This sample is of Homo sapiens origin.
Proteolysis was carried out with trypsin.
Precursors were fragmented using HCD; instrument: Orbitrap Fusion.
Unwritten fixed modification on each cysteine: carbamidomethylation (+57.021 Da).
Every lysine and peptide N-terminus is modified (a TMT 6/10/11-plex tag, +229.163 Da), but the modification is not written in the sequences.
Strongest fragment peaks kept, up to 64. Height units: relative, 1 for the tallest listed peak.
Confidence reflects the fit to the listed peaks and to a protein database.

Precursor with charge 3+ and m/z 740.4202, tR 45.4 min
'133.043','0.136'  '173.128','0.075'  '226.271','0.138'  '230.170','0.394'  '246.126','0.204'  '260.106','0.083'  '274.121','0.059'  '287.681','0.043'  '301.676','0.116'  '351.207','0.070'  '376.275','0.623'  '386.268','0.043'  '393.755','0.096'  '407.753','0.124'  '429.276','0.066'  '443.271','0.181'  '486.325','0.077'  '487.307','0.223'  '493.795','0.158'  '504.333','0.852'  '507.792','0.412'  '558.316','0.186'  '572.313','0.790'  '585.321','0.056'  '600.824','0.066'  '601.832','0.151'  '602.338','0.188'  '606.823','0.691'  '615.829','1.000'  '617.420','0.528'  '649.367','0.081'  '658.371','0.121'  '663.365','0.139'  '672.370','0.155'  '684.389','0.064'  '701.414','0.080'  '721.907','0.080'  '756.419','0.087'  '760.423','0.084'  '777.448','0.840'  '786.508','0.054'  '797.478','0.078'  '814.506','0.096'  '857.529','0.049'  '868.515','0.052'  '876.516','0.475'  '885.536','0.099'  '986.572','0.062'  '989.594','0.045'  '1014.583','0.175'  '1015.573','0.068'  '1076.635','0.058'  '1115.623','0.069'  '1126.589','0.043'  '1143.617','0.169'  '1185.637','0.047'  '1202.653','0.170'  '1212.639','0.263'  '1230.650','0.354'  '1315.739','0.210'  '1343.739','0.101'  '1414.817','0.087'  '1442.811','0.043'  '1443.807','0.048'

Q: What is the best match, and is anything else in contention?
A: RSEVLAEESIVCLQK
Estimated confidence: very high

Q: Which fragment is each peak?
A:
| m/z | ion |
|---|---|
| 133.04 | imm. C(cam) |
| 230.17 | cleaved tag |
| 246.13 | internal CL-CO |
| 260.11 | internal VC |
| 274.12 | internal CL |
| 301.68 | b3++ |
| 351.21 | b4++ |
| 376.28 | y1 |
| 386.27 | b1 |
| 407.75 | b5++ |
| 443.27 | b6++ |
| 486.33 | y2-H2O |
| 487.31 | y2-NH3 |
| 504.33 | y2 |
| 507.79 | b7++ |
| 572.31 | b8++ |
| 585.32 | b3-NH3 |
| 602.34 | b3 |
| 606.82 | b9-H2O++ |
| 615.83 | b9++ |
| 617.42 | y3 |
| 663.37 | b10-H2O++ |
| 672.37 | b10++ |
| 684.39 | b4-NH3 |
| 701.41 | b4 |
| 721.91 | b11++ |
| 760.42 | y4-NH3 |
| 777.45 | y4 |
| 797.48 | b5-NH3 |
| 814.51 | b5 |
| 868.52 | b6-NH3 |
| 876.52 | y5 |
| 885.54 | b6 |
| 989.59 | y6 |
| 1014.58 | b7 |
| 1076.64 | y7 |
| 1115.62 | a8 |
| 1126.59 | b8-NH3 |
| 1143.62 | b8 |
| 1202.65 | a9 |
| 1212.64 | b9-H2O |
| 1230.65 | b9 |
| 1315.74 | a10 |
| 1343.74 | b10 |
| 1414.82 | a11 |
| 1442.81 | b11 |
| 1443.81 | b11 M+1 |

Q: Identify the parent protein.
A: Protein regulator of cytokinesis 1 (PRC1, O43663), residues 3 to 17.

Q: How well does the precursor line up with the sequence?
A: From the calculated m/z, 740.4205, an error of -0.4 ppm follows.